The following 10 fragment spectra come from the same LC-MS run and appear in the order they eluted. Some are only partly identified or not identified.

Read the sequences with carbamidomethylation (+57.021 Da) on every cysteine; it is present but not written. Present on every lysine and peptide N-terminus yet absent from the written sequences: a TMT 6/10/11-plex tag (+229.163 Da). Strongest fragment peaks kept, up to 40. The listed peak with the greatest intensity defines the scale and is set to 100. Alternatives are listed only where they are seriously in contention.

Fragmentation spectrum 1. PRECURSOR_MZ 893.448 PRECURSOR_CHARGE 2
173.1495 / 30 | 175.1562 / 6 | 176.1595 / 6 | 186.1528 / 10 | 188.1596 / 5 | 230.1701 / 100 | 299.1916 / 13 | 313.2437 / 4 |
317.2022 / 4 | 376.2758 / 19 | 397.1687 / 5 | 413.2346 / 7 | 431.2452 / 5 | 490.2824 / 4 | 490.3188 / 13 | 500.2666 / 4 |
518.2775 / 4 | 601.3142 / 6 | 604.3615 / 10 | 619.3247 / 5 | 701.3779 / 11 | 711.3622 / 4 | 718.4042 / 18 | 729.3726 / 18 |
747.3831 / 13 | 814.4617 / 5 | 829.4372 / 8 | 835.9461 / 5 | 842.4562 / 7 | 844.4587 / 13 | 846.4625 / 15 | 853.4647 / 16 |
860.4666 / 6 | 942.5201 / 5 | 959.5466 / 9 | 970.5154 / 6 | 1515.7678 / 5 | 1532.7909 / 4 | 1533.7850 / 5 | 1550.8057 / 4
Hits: {"SNST(+79.97)QIQNNNK": 0.85, "SNS(+79.97)TQIQNNNK": 0.10}
The peaks do not settle the modification site.
Modified residues: phosphorylation on T4; Calculated mass: 1784.8824 Da; Residues the ladder does not order: T4-Q5
Peak annotations, assuming the first:
173.1495 / 30 n/a | 175.1562 / 6 n/a | 176.1595 / 6 n/a | 186.1528 / 10 n/a | 188.1596 / 5 n/a | 230.1701 / 100 intact tag | 299.1916 / 13 n/a | 313.2437 / 4 n/a |
317.2022 / 4 b1 | 376.2758 / 19 y1 | 397.1687 / 5 n/a | 413.2346 / 7 b2-18 | 431.2452 / 5 b2 | 490.2824 / 4 a3 | 490.3188 / 13 y2 | 500.2666 / 4 b3-18 |
518.2775 / 4 b3 | 601.3142 / 6 b4-98 | 604.3615 / 10 y3 | 619.3247 / 5 n/a | 701.3779 / 11 y4-17 | 711.3622 / 4 n/a | 718.4042 / 18 y4 | 729.3726 / 18 b5-98 |
747.3831 / 13 n/a | 814.4617 / 5 n/a | 829.4372 / 8 y5-17 | 835.9461 / 5 n/a | 842.4562 / 7 b6-98 | 844.4587 / 13 precursor-98^2+ | 846.4625 / 15 y5 | 853.4647 / 16 n/a |
860.4666 / 6 n/a | 942.5201 / 5 y6-17 | 959.5466 / 9 y6 | 970.5154 / 6 b7-98 | 1515.7678 / 5 n/a | 1532.7909 / 4 n/a | 1533.7850 / 5 n/a | 1550.8057 / 4 n/a

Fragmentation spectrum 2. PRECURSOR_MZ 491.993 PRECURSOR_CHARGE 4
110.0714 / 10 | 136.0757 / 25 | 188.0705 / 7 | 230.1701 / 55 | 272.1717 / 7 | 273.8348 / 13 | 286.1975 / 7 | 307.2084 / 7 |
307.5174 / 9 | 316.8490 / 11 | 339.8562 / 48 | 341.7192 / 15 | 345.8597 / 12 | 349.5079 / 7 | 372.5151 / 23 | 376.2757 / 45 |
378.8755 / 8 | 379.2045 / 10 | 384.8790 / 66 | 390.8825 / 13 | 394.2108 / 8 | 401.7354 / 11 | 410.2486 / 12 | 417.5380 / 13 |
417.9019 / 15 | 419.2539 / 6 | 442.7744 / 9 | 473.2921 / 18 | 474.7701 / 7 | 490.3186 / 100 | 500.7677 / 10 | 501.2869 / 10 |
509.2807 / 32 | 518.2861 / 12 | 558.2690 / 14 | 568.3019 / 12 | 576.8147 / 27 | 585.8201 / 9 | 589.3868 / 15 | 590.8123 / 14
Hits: {"RARS(+79.97)HES(+79.97)YVNK": 0.65, "RARS(+79.97)HESY(+79.97)VNK": 0.30}
The peaks do not settle the modification site.
Peak annotations, assuming the first:
110.0714 / 10 Imm-H | 136.0757 / 25 Imm-Y | 188.0705 / 7 n/a | 230.1701 / 55 intact tag | 272.1717 / 7 n/a | 273.8348 / 13 n/a | 286.1975 / 7 n/a | 307.2084 / 7 b3^2+ |
307.5174 / 9 n/a | 316.8490 / 11 n/a | 339.8562 / 48 n/a | 341.7192 / 15 b4-98^2+ | 345.8597 / 12 n/a | 349.5079 / 7 b6^3+ | 372.5151 / 23 n/a | 376.2757 / 45 y1 |
378.8755 / 8 n/a | 379.2045 / 10 n/a | 384.8790 / 66 n/a | 390.8825 / 13 n/a | 394.2108 / 8 n/a | 401.7354 / 11 n/a | 410.2486 / 12 b5-98^2+ | 417.5380 / 13 n/a |
417.9019 / 15 n/a | 419.2539 / 6 n/a | 442.7744 / 9 n/a | 473.2921 / 18 y2-17 | 474.7701 / 7 b6-98^2+ | 490.3186 / 100 y2 | 500.7677 / 10 n/a | 501.2869 / 10 n/a |
509.2807 / 32 n/a | 518.2861 / 12 n/a | 558.2690 / 14 b7-98^2+ | 568.3019 / 12 n/a | 576.8147 / 27 n/a | 585.8201 / 9 n/a | 589.3868 / 15 y3 | 590.8123 / 14 n/a

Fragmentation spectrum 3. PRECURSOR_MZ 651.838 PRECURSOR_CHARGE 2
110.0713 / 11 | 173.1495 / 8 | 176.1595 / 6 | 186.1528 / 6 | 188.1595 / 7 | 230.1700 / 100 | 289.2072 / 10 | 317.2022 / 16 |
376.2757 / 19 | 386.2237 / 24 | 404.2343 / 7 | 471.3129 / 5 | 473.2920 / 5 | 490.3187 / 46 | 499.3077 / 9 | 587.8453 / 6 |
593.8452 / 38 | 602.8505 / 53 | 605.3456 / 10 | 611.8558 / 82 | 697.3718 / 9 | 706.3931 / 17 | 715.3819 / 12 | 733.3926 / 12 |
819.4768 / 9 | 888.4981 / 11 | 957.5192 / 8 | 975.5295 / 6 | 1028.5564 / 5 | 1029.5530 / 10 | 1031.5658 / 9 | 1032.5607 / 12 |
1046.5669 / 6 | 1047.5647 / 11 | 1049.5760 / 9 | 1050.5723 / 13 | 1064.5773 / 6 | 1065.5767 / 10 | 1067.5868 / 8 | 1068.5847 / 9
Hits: {"SS(+79.97)ITDNK": 0.98}
Modified residues: phosphorylation on S2; Calculated mass: 1301.6634 Da; Residues the ladder does not order: none
Peak annotations:
110.0713 / 11 n/a | 173.1495 / 8 n/a | 176.1595 / 6 n/a | 186.1528 / 6 n/a | 188.1595 / 7 n/a | 230.1700 / 100 intact tag | 289.2072 / 10 a1 | 317.2022 / 16 b1 |
376.2757 / 19 y1 | 386.2237 / 24 b2-98 | 404.2343 / 7 n/a | 471.3129 / 5 n/a | 473.2920 / 5 y2-17 | 490.3187 / 46 y2 | 499.3077 / 9 b3-98 | 587.8453 / 6 n/a |
593.8452 / 38 n/a | 602.8505 / 53 precursor-98^2+ | 605.3456 / 10 y3 | 611.8558 / 82 n/a | 697.3718 / 9 n/a | 706.3931 / 17 y4 | 715.3819 / 12 b5-98 | 733.3926 / 12 n/a |
819.4768 / 9 y5 | 888.4981 / 11 y6-98 | 957.5192 / 8 n/a | 975.5295 / 6 n/a | 1028.5564 / 5 n/a | 1029.5530 / 10 n/a | 1031.5658 / 9 n/a | 1032.5607 / 12 n/a |
1046.5669 / 6 n/a | 1047.5647 / 11 n/a | 1049.5760 / 9 n/a | 1050.5723 / 13 n/a | 1064.5773 / 6 n/a | 1065.5767 / 10 n/a | 1067.5868 / 8 n/a | 1068.5847 / 9 n/a

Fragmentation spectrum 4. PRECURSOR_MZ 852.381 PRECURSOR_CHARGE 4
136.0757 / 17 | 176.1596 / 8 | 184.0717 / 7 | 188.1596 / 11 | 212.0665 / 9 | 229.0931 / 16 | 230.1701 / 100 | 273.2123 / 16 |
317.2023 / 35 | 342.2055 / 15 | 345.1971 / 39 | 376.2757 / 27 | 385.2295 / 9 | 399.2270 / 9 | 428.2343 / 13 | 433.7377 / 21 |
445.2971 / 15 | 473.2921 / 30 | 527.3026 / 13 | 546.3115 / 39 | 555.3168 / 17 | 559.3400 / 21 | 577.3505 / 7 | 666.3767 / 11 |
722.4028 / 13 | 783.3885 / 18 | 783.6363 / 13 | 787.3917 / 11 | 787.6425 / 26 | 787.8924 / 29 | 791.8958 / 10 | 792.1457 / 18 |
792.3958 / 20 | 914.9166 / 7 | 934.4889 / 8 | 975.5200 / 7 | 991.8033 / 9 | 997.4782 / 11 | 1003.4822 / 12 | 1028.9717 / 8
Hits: {"DM(+15.99)VRNS(+79.97)YNNNNNNNIDVNRYNS(+79.97)K": 0.45, "DM(+15.99)VRNSY(+79.97)NNNNNNNIDVNRYNS(+79.97)K": 0.35, "DM(+15.99)VRNS(+79.97)Y(+79.97)NNNNNNNIDVNRYNSK": 0.10}
The peaks do not settle the modification site.
Peak annotations, assuming the first:
136.0757 / 17 Imm-Y | 176.1596 / 8 n/a | 184.0717 / 7 n/a | 188.1596 / 11 n/a | 212.0665 / 9 n/a | 229.0931 / 16 n/a | 230.1701 / 100 intact tag | 273.2123 / 16 n/a |
317.2023 / 35 a1 | 342.2055 / 15 n/a | 345.1971 / 39 b1 | 376.2757 / 27 y1 | 385.2295 / 9 n/a | 399.2270 / 9 n/a | 428.2343 / 13 b2-64 | 433.7377 / 21 n/a |
445.2971 / 15 y2-98 | 473.2921 / 30 n/a | 527.3026 / 13 b3-64 | 546.3115 / 39 y7-98^2+ | 555.3168 / 17 n/a | 559.3400 / 21 y3-98 | 577.3505 / 7 n/a | 666.3767 / 11 n/a |
722.4028 / 13 y4-98 | 783.3885 / 18 n/a | 783.6363 / 13 n/a | 787.3917 / 11 n/a | 787.6425 / 26 n/a | 787.8924 / 29 n/a | 791.8958 / 10 n/a | 792.1457 / 18 n/a |
792.3958 / 20 n/a | 914.9166 / 7 n/a | 934.4889 / 8 n/a | 975.5200 / 7 n/a | 991.8033 / 9 n/a | 997.4782 / 11 n/a | 1003.4822 / 12 n/a | 1028.9717 / 8 n/a

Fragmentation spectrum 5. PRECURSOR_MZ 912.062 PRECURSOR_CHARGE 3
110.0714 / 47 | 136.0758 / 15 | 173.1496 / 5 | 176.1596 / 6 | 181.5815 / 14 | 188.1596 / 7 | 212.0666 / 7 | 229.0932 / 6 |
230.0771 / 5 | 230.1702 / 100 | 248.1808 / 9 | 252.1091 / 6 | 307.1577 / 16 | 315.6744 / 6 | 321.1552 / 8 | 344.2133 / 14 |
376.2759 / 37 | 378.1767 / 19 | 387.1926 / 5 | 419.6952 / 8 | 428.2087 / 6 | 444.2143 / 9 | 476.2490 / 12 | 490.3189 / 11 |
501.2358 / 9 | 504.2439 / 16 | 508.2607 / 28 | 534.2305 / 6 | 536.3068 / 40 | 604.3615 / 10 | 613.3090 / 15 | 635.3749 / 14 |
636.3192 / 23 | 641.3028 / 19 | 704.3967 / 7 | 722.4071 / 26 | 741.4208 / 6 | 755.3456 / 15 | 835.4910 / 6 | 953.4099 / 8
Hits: {"NCHNM(+15.99)DNGTDS(+79.97)VDNLSVCK": 0.60, "NCHNM(+15.99)DNGT(+79.97)DSVDNLSVCK": 0.35}
The peaks do not settle the modification site.
Peak annotations, assuming the first:
110.0714 / 47 Imm-H | 136.0758 / 15 n/a | 173.1496 / 5 n/a | 176.1596 / 6 n/a | 181.5815 / 14 n/a | 188.1596 / 7 n/a | 212.0666 / 7 n/a | 229.0932 / 6 n/a |
230.0771 / 5 DN internal | 230.1702 / 100 intact tag | 248.1808 / 9 n/a | 252.1091 / 6 HN internal | 307.1577 / 16 n/a | 315.6744 / 6 n/a | 321.1552 / 8 b3^2+ | 344.2133 / 14 b1 |
376.2759 / 37 y1 | 378.1767 / 19 b4^2+ | 387.1926 / 5 n/a | 419.6952 / 8 n/a | 428.2087 / 6 n/a | 444.2143 / 9 n/a | 476.2490 / 12 a2 | 490.3189 / 11 n/a |
501.2358 / 9 n/a | 504.2439 / 16 b2 | 508.2607 / 28 n/a | 534.2305 / 6 n/a | 536.3068 / 40 y2 | 604.3615 / 10 n/a | 613.3090 / 15 a3 | 635.3749 / 14 y3 |
636.3192 / 23 n/a | 641.3028 / 19 b3 | 704.3967 / 7 y4-18 | 722.4071 / 26 y4 | 741.4208 / 6 n/a | 755.3456 / 15 b4 | 835.4910 / 6 y5 | 953.4099 / 8 b6-64

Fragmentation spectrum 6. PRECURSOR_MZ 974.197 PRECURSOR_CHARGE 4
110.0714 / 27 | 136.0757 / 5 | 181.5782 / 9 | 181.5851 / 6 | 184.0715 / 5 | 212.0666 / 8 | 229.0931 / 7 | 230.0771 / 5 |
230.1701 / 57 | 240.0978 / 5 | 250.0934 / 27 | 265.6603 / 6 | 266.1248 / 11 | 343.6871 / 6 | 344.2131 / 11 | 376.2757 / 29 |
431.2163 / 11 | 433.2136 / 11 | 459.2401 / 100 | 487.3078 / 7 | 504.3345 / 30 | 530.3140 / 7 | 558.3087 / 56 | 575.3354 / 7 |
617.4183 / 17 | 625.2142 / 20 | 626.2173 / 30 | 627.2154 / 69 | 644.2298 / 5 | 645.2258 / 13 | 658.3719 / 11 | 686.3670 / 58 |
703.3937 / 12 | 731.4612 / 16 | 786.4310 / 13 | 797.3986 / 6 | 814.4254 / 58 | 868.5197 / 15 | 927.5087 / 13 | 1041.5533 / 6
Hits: {"NDVQQINNS(+79.97)QNNNDNYVHQM(+15.99)TNDHNIQK": 0.50, "NDVQQINNSQNNNDNYVHQM(+15.99)T(+79.97)NDHNIQK": 0.25, "NDVQQINNSQNNNDNY(+79.97)VHQM(+15.99)TNDHNIQK": 0.15}
The peaks do not settle the modification site.
Peak annotations, assuming the first:
110.0714 / 27 Imm-H | 136.0757 / 5 Imm-Y | 181.5782 / 9 n/a | 181.5851 / 6 n/a | 184.0715 / 5 n/a | 212.0666 / 8 n/a | 229.0931 / 7 NN internal | 230.0771 / 5 ND internal |
230.1701 / 57 intact tag | 240.0978 / 5 n/a | 250.0934 / 27 n/a | 265.6603 / 6 n/a | 266.1248 / 11 HQ internal | 343.6871 / 6 n/a | 344.2131 / 11 b1 | 376.2757 / 29 y1 |
431.2163 / 11 n/a | 433.2136 / 11 n/a | 459.2401 / 100 b2 | 487.3078 / 7 y2-17 | 504.3345 / 30 y2 | 530.3140 / 7 a3 | 558.3087 / 56 b3 | 575.3354 / 7 n/a |
617.4183 / 17 y3 | 625.2142 / 20 n/a | 626.2173 / 30 n/a | 627.2154 / 69 n/a | 644.2298 / 5 n/a | 645.2258 / 13 n/a | 658.3719 / 11 a4 | 686.3670 / 58 b4 |
703.3937 / 12 n/a | 731.4612 / 16 y4 | 786.4310 / 13 a5 | 797.3986 / 6 b5-17 | 814.4254 / 58 b5 | 868.5197 / 15 y5 | 927.5087 / 13 b6 | 1041.5533 / 6 b7

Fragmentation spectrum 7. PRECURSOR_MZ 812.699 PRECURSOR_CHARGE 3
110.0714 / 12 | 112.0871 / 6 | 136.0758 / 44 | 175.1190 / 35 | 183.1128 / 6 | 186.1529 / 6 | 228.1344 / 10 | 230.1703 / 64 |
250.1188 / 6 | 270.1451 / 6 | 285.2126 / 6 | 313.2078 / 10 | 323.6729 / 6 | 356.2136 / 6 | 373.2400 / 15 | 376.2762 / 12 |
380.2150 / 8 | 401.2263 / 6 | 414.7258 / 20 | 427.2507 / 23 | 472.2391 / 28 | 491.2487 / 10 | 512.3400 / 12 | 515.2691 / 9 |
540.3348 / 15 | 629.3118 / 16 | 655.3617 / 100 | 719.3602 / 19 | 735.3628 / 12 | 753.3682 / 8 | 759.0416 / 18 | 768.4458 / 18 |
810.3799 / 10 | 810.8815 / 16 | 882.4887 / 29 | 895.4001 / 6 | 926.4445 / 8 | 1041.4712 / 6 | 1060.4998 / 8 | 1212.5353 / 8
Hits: {"M(+15.99)NLDLNYGNDDS(+79.97)LNNSRR": 0.90}
Modified residues: oxidation on M1 and phosphorylation on S12; Calculated mass: 2435.0740 Da; Residues the ladder does not order: M1-N2, L3-D4, L5-S12, N14-R17
Peak annotations:
110.0714 / 12 n/a | 112.0871 / 6 Imm-R-17 | 136.0758 / 44 Imm-Y | 175.1190 / 35 y1 | 183.1128 / 6 n/a | 186.1529 / 6 n/a | 228.1344 / 10 n/a | 230.1703 / 64 intact tag |
250.1188 / 6 n/a | 270.1451 / 6 n/a | 285.2126 / 6 n/a | 313.2078 / 10 y2-18 | 323.6729 / 6 y5^2+ | 356.2136 / 6 n/a | 373.2400 / 15 n/a | 376.2762 / 12 n/a |
380.2150 / 8 y6^2+ | 401.2263 / 6 y3-17 | 414.7258 / 20 y7-98^2+ | 427.2507 / 23 b2-64 | 472.2391 / 28 y8-98^2+ | 491.2487 / 10 b2 | 512.3400 / 12 n/a | 515.2691 / 9 y4-17 |
540.3348 / 15 b3-64 | 629.3118 / 16 y5-17 | 655.3617 / 100 b4-64 | 719.3602 / 19 b4 | 735.3628 / 12 n/a | 753.3682 / 8 n/a | 759.0416 / 18 n/a | 768.4458 / 18 b5-64 |
810.3799 / 10 y14-98^2+ | 810.8815 / 16 y14-98^2+ isotope | 882.4887 / 29 b6-64 | 895.4001 / 6 n/a | 926.4445 / 8 n/a | 1041.4712 / 6 n/a | 1060.4998 / 8 n/a | 1212.5353 / 8 n/a

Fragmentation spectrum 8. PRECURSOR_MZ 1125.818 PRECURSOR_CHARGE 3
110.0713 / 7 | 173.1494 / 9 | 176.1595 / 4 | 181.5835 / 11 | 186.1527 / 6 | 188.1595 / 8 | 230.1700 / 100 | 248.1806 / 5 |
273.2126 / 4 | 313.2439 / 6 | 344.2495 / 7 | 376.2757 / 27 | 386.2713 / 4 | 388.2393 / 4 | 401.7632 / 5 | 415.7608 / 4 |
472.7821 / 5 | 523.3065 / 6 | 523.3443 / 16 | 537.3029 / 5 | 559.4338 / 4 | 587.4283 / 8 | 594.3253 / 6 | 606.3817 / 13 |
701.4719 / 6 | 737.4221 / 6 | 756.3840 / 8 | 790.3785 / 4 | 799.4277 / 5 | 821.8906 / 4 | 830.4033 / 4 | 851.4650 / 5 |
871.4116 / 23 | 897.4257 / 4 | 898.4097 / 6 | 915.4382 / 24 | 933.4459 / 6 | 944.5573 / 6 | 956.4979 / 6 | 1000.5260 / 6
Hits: {"KNENENENNDEES(+79.97)DNM(+15.99)NMM(+15.99)FK": 0.35, "KNENENENNDEES(+79.97)DNM(+15.99)NM(+15.99)MFK": 0.30, "KNENENENNDEES(+79.97)DNMNM(+15.99)M(+15.99)FK": 0.25}
The peaks do not settle the modification site.
Peak annotations, assuming the first:
110.0713 / 7 n/a | 173.1494 / 9 n/a | 176.1595 / 4 n/a | 181.5835 / 11 n/a | 186.1527 / 6 n/a | 188.1595 / 8 n/a | 230.1700 / 100 intact tag | 248.1806 / 5 n/a |
273.2126 / 4 n/a | 313.2439 / 6 n/a | 344.2495 / 7 n/a | 376.2757 / 27 y1 | 386.2713 / 4 n/a | 388.2393 / 4 n/a | 401.7632 / 5 n/a | 415.7608 / 4 b3^2+ |
472.7821 / 5 b4^2+ | 523.3065 / 6 n/a | 523.3443 / 16 y2 | 537.3029 / 5 b5^2+ | 559.4338 / 4 a1 | 587.4283 / 8 b1 | 594.3253 / 6 b6^2+ | 606.3817 / 13 y3-64 |
701.4719 / 6 b2 | 737.4221 / 6 y4-64 | 756.3840 / 8 n/a | 790.3785 / 4 n/a | 799.4277 / 5 n/a | 821.8906 / 4 b10-17^2+ | 830.4033 / 4 b10^2+ | 851.4650 / 5 y5-64 |
871.4116 / 23 n/a | 897.4257 / 4 n/a | 898.4097 / 6 n/a | 915.4382 / 24 n/a | 933.4459 / 6 n/a | 944.5573 / 6 b4 | 956.4979 / 6 n/a | 1000.5260 / 6 n/a

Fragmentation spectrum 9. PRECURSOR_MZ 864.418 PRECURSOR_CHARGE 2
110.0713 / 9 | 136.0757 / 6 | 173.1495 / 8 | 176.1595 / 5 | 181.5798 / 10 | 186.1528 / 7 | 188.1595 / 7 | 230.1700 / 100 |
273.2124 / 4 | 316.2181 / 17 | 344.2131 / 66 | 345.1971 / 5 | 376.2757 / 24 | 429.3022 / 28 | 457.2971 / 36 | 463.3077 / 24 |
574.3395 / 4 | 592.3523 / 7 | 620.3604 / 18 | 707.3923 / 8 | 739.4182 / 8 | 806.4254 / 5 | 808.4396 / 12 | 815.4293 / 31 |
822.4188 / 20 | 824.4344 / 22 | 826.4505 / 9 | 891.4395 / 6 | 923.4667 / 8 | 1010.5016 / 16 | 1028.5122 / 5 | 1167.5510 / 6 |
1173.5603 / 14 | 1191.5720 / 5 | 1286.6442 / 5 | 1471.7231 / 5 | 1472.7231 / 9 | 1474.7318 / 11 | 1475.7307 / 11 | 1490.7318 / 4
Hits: {"NIYSDS(+79.97)FESK": 0.99}
Modified residues: phosphorylation on S6; Calculated mass: 1726.8221 Da; Residues the ladder does not order: none
Peak annotations:
110.0713 / 9 n/a | 136.0757 / 6 Imm-Y | 173.1495 / 8 n/a | 176.1595 / 5 n/a | 181.5798 / 10 n/a | 186.1528 / 7 n/a | 188.1595 / 7 n/a | 230.1700 / 100 intact tag |
273.2124 / 4 n/a | 316.2181 / 17 a1 | 344.2131 / 66 b1 | 345.1971 / 5 n/a | 376.2757 / 24 y1 | 429.3022 / 28 a2 | 457.2971 / 36 b2 | 463.3077 / 24 y2 |
574.3395 / 4 y3-18 | 592.3523 / 7 y3 | 620.3604 / 18 b3 | 707.3923 / 8 b4 | 739.4182 / 8 y4 | 806.4254 / 5 n/a | 808.4396 / 12 y5-98 | 815.4293 / 31 precursor-98^2+ |
822.4188 / 20 b5 | 824.4344 / 22 n/a | 826.4505 / 9 n/a | 891.4395 / 6 b6-98 | 923.4667 / 8 y6-98 | 1010.5016 / 16 y7-98 | 1028.5122 / 5 n/a | 1167.5510 / 6 b8-98 |
1173.5603 / 14 y8-98 | 1191.5720 / 5 n/a | 1286.6442 / 5 y9-98 | 1471.7231 / 5 n/a | 1472.7231 / 9 n/a | 1474.7318 / 11 n/a | 1475.7307 / 11 n/a | 1490.7318 / 4 n/a

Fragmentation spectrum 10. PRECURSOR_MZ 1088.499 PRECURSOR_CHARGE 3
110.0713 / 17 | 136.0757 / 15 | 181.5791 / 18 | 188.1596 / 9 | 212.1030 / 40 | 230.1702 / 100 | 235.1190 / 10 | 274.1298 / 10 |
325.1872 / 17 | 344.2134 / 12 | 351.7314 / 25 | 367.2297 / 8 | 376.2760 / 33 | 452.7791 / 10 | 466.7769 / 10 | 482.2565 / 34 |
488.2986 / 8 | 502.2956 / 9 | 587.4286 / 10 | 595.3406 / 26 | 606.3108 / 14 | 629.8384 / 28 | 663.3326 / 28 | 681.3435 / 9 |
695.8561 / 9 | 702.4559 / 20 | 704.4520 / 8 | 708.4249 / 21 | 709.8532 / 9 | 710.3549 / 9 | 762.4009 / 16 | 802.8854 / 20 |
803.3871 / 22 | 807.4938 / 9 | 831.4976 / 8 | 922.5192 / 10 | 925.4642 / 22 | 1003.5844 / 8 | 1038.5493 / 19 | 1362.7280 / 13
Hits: {"KDETAAS(+79.97)DCADTPNILYVGPHQS(+79.97)R": 0.99}
Modified residues: phosphorylation on S7 and phosphorylation on S23; Calculated mass: 3262.4773 Da; Residues the ladder does not order: A6-R24
Peak annotations:
110.0713 / 17 Imm-H | 136.0757 / 15 Imm-Y | 181.5791 / 18 n/a | 188.1596 / 9 n/a | 212.1030 / 40 PN internal | 230.1702 / 100 intact tag | 235.1190 / 10 PH internal | 274.1298 / 10 n/a |
325.1872 / 17 PNI internal | 344.2134 / 12 n/a | 351.7314 / 25 b2^2+ | 367.2297 / 8 n/a | 376.2760 / 33 n/a | 452.7791 / 10 n/a | 466.7769 / 10 b4^2+ | 482.2565 / 34 n/a |
488.2986 / 8 n/a | 502.2956 / 9 b5^2+ | 587.4286 / 10 b1 | 595.3406 / 26 n/a | 606.3108 / 14 y5-98 | 629.8384 / 28 b8-98^2+ | 663.3326 / 28 y6-98 | 681.3435 / 9 n/a |
695.8561 / 9 n/a | 702.4559 / 20 b2 | 704.4520 / 8 n/a | 708.4249 / 21 n/a | 709.8532 / 9 b9-98^2+ | 710.3549 / 9 b9-98^2+ isotope | 762.4009 / 16 y7-98 | 802.8854 / 20 b11-98^2+ |
803.3871 / 22 b11-98^2+ isotope | 807.4938 / 9 n/a | 831.4976 / 8 b3 | 922.5192 / 10 n/a | 925.4642 / 22 y8-98 | 1003.5844 / 8 b5 | 1038.5493 / 19 y9-98 | 1362.7280 / 13 y12-98

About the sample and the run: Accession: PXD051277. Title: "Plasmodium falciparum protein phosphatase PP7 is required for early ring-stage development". This one is from Plasmodium falciparum 3D7. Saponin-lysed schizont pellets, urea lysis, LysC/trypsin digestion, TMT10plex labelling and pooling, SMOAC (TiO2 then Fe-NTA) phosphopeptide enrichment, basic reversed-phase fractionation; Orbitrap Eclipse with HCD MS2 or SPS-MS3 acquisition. Sample conditions: strain: 3D7 DiCre PP7-HA:loxP; material: schizonts (saponin-lysed parasite pellet); medium: RPMI 1640 with Albumax II in human erythrocytes; extract: SMOAC phosphopeptide enrichment, basic reversed-phase fractionation; tmt channels: vehicle (DMSO) vs rapamycin-induced PP7 disruption, 5 each; fraction: fraction 4. The digest was prepared with trypsin. MS2 spectra: HCD, acquired on Orbitrap Eclipse.